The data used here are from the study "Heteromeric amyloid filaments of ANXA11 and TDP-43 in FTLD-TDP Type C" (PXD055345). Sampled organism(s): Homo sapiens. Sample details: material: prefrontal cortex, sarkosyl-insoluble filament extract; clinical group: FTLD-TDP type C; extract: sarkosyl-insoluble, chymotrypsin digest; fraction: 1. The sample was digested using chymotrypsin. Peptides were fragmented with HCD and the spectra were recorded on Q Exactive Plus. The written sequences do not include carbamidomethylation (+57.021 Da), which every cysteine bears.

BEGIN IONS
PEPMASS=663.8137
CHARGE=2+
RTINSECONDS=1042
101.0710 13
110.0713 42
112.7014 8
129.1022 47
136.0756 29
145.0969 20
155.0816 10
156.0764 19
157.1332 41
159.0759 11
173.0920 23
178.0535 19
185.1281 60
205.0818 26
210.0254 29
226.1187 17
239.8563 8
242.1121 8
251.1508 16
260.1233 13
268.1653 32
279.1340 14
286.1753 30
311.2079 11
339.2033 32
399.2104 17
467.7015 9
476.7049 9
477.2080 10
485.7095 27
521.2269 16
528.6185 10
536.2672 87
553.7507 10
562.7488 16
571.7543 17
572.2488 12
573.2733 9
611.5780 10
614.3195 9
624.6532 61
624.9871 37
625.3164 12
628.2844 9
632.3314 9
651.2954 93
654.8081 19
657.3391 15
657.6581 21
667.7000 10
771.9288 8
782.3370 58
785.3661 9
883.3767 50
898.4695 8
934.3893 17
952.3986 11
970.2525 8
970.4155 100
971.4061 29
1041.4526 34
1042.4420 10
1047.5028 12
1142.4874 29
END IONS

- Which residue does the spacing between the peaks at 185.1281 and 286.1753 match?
  The residue matching the gap of 101.0472 is threonine (T), residue mass 101.0477.

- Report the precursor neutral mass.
  Result 1325.613 Da; calc: (m/z − 1.00728) × 2.

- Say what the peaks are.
  970.4155,y8
651.2954,y5
536.2672,y4
185.1281,b2
782.3370,y6
883.3767,y7
110.0713,immonium H
157.1332,a2
1041.4526,y9
339.2033,b4-H2O
268.1653,b3-H2O
286.1753,b3
1142.4874,y10
485.7095,y8++
173.0920,AT internal
145.0969,AT-CO internal
654.8081,p-H2O++
156.0764,y1
571.7543,y10++
521.2269,y9++
562.7488,y10-H2O++
260.1233,TAS internal
952.3986,y8-H2O
159.0759,AS internal
477.2080,y8-H2O++ iso1
155.0816,AT-H2O internal
476.7049,y8-H2O++
242.1121,TAS-H2O internal

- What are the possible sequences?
  LATASTMDH[+15.9949]ARH, high; LATASTMDHARH[+15.9949], very low
The fragments leave the site open.

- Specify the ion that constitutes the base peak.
  m/z 970.4155: y8, the last 8 residues (STMDHARH), charge 1+.

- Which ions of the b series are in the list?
  b2 and b3.

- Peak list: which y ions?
  y1, y4, y5, y6, y7, y8, y9 and y10.

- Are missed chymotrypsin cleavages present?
  1 skipped, after L1.